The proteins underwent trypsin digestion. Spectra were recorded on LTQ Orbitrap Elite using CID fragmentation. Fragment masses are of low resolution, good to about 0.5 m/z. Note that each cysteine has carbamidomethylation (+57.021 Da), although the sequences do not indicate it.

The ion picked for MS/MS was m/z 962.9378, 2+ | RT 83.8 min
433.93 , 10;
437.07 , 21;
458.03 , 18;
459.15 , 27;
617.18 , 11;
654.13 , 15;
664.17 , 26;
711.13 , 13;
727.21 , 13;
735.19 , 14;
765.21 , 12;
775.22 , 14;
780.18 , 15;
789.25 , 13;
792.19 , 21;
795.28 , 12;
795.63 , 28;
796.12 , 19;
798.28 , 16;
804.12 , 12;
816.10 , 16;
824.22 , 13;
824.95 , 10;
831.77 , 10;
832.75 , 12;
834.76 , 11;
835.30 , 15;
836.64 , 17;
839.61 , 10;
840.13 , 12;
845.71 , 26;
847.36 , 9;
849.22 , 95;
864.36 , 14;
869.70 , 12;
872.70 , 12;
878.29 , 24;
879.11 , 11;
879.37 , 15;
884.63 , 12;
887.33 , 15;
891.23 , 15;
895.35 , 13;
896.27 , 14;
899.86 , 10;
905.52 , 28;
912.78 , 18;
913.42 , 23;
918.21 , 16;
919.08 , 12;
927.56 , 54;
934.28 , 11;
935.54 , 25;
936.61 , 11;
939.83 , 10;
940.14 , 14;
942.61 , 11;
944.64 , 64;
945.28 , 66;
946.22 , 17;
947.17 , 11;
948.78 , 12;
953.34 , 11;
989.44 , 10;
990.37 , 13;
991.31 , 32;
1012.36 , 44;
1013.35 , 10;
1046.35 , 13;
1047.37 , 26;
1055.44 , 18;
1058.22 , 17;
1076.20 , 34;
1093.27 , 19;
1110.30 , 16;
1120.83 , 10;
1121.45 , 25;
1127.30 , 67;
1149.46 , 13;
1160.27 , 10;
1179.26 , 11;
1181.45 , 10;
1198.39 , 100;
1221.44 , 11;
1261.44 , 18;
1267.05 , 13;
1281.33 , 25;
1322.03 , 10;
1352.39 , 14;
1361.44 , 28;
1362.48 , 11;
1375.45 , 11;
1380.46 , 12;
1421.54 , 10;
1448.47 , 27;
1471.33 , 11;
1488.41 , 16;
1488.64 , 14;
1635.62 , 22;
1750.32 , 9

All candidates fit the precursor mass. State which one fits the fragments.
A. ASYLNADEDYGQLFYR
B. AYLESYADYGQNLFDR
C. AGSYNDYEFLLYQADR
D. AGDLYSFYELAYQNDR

B

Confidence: very high, 99%
Ion assignments:
437.07  y3
459.15  b4-H2O
664.17  y5
727.21  b6
775.22  y6-NH3
780.18  b7-H2O
789.25  y13++
792.19  y6
798.28  b7
845.71  y14++
849.22  y7
927.56  y15++
1012.36  y8
1013.35  y8 M+1
1058.22  b9-H2O
1076.20  b9
1110.30  y9-NH3
1127.30  y9
1198.39  y10
1261.44  b11
1361.44  y11
1362.48  y11 M+1
1375.45  b12
1448.47  y12
1488.41  b13
1635.62  b14